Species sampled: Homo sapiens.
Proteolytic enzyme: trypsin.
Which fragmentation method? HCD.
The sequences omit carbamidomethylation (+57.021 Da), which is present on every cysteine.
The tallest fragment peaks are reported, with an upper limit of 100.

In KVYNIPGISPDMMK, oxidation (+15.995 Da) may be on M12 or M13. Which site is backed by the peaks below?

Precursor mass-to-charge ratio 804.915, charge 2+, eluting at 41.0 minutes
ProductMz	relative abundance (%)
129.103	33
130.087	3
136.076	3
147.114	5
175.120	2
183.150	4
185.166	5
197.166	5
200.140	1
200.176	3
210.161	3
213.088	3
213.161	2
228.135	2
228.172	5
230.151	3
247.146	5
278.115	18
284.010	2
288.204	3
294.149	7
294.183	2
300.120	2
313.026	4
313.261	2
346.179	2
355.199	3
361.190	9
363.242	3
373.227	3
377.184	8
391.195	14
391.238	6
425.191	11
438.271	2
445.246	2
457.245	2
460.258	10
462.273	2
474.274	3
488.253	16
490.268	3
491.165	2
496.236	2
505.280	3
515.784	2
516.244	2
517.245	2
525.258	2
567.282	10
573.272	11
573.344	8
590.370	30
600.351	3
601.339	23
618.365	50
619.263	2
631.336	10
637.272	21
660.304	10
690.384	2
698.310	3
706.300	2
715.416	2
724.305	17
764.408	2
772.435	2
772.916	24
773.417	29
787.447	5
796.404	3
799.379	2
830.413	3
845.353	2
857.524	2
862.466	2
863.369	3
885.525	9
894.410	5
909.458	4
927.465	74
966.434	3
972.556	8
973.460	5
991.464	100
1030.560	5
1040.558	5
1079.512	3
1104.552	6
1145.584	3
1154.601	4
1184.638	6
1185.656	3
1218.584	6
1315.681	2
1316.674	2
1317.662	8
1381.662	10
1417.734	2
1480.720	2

Supporting ion data: y2 at 294.149 and b12 at 1315.681. Fit: M13, not M12. Assigned site M13: KVYNIPGISPDMM[Oxidation]K.

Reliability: near certain, 99%
Identified fragments: y1 = 147.114; y2 = 294.149; y3 = 425.191; y5 = 637.272; y6 = 724.305; y8 = 894.410; y9 = 991.464; y9++ = 496.236; y10 = 1104.552; y11 = 1218.584; y12 = 1381.662; y13 = 1480.720; b2 = 228.172; b3 = 391.238; b4 = 505.280; b5 = 618.365; b6 = 715.416; b7 = 772.435; b8 = 885.525; b9 = 972.556; b11 = 1184.638; b12 = 1315.681; y1-H2O = 129.103; y1-NH3 = 130.087; y2-CH4SO = 230.151; y3-CH4SO = 361.190; y5-CH4SO = 573.272; y5-H2O = 619.263; y6-CH4SO = 660.304; y6-H2O = 706.300; y8-CH4SO = 830.413; y9-CH4SO = 927.465; y9-H2O = 973.460; y10-CH4SO = 1040.558; y11-CH4SO = 1154.601; y12-CH4SO = 1317.662; b2-H2O = 210.161; b3-H2O = 373.227; b4-NH3 = 488.253; b5-H2O = 600.351; b5-NH3 = 601.339; a2 = 200.176; a3 = 363.242; a5 = 590.370; a8 = 857.524; parent-CH4SO++ = 772.916; parent-NH3++ = 796.404; internal NI-CO = 200.140; internal PD = 213.088; internal NI = 228.135; internal YN = 278.115; internal SPD = 300.120; internal PGIS = 355.199; internal VYN = 377.184; internal VYNI = 490.268; internal PDMM[Oxidation] = 491.165; internal PGISPD = 567.282; imm(Y) = 136.076; parent-CH4SO++ 13C = 773.417; b12 13C = 1316.674